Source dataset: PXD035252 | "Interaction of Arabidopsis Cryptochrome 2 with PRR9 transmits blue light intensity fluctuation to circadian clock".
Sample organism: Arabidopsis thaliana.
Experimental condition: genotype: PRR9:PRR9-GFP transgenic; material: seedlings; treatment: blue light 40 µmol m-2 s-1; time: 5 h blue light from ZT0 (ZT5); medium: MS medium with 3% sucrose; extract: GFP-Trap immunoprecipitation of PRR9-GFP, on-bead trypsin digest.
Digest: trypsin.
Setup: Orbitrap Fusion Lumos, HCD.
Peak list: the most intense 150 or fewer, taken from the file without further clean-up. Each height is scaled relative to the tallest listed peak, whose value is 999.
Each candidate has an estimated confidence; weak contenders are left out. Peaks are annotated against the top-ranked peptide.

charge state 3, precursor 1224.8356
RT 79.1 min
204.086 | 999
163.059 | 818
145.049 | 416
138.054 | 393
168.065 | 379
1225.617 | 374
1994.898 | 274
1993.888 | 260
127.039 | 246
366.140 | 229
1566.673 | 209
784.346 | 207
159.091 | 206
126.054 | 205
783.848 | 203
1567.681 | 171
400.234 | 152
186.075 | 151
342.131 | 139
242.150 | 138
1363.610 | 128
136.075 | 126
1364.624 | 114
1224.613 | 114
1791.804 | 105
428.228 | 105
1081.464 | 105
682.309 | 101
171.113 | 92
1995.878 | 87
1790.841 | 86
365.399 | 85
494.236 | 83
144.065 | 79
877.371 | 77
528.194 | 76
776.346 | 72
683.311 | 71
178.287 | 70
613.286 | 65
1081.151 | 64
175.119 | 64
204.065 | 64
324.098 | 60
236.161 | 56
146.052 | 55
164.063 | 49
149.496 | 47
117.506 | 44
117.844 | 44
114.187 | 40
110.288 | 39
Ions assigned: HexNAc oxonium (204.086) | HexNAc fragment oxonium (138.054) | HexNAc-2H2O oxonium (168.065) | Y1+ iso1 (1994.898) | Y1+ (1993.888) | HexHexNAc oxonium (366.140) | Imm-W (159.091) | a4+ (400.234) | HexNAc-H2O oxonium (186.075) | b3+ (242.150) | y12+ (1363.610) | y12+ iso1 (1364.624) | b4+ (428.228) | y9+ (1081.464) | y12++ (682.309) | b2+ (171.113) | Y0+ (1790.841) | y4+ (494.236) | HexNAc fragment oxonium (144.065) | Hex2HexNAc oxonium (528.194) | y1+ (175.119)
Assignment: VAAWPNATENGWGFDR with an N-glycan of about 1882 Da, composition not settled, very likely, 90%